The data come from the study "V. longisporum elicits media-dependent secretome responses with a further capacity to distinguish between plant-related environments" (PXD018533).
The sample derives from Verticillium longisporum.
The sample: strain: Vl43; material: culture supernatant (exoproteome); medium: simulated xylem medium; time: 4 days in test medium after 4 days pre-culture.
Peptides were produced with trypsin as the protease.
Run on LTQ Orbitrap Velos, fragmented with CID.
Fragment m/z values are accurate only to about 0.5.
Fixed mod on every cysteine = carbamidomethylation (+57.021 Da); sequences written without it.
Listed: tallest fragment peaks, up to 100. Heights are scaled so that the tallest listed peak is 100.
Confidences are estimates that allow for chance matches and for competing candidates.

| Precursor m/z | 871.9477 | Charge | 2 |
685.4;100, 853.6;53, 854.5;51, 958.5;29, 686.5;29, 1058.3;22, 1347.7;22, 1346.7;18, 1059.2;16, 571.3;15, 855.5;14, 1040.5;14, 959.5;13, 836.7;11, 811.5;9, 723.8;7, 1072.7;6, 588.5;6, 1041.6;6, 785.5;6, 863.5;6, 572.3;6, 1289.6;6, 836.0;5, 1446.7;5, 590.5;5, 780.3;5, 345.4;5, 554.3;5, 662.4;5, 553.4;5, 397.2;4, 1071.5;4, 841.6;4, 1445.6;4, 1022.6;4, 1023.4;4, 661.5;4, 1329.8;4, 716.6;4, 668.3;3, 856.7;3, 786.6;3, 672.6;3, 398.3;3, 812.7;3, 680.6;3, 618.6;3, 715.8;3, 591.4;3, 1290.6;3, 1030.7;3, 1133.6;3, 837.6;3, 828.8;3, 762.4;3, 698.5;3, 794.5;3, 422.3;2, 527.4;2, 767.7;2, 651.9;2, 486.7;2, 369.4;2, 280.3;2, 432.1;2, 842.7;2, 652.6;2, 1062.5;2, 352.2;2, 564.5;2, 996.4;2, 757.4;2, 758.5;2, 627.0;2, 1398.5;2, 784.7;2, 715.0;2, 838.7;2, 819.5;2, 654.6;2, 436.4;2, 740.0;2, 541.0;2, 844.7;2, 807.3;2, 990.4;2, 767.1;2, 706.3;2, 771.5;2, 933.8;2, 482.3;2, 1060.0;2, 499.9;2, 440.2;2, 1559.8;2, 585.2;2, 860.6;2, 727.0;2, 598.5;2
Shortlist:
  SPLVGW(diox)LSWPNEGLR: probable, 90%
PTMs: dioxidation on W6; Molecular formula: C80H119N21O23; Error: +1.2 ppm; Explained intensity: 40%; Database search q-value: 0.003; Neutral mass: 1741.881 Da
Peak labels:
369.4 → a4
397.2 → b4
571.3 → y5-NH3
572.3 → y5-NH3 isotope
588.5 → y5
668.3 → y6-NH3
685.4 → y6
686.5 → y6 isotope
757.4 → a7
785.5 → b7
786.6 → b7 isotope
958.5 → y8
959.5 → y8 isotope
1040.5 → b9-H2O
1041.6 → b9-H2O isotope
1289.6 → y10
1290.6 → y10 isotope
1346.7 → y11